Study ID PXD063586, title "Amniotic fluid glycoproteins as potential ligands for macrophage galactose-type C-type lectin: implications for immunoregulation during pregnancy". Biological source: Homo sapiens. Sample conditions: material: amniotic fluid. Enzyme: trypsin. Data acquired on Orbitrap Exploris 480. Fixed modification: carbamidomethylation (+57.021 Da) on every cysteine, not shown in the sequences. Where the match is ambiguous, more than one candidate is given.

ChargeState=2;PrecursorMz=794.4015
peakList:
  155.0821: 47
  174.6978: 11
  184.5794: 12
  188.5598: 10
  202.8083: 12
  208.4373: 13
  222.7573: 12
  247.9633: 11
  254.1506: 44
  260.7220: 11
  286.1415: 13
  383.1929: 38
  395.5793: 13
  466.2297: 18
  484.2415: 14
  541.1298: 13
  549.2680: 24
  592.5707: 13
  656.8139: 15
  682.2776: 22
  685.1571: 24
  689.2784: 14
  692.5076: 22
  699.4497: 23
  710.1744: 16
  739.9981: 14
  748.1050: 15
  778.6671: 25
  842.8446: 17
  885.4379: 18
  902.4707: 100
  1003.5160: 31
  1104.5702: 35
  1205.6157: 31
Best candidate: [Delta:H(2)C(2)]-AGVETTTPSKQSNNK
Est. probability: 40%
Measured neutral mass: 1586.788 Da
Fragment matches:
ion	m/z
b2	155.0821
b3	254.1506
GVE internal	286.1415
b4	383.1929
b5-H2O	466.2297
b5	484.2415
y8-NH3	885.4379
y8	902.4707
y9	1003.5160
y10	1104.5702
y11	1205.6157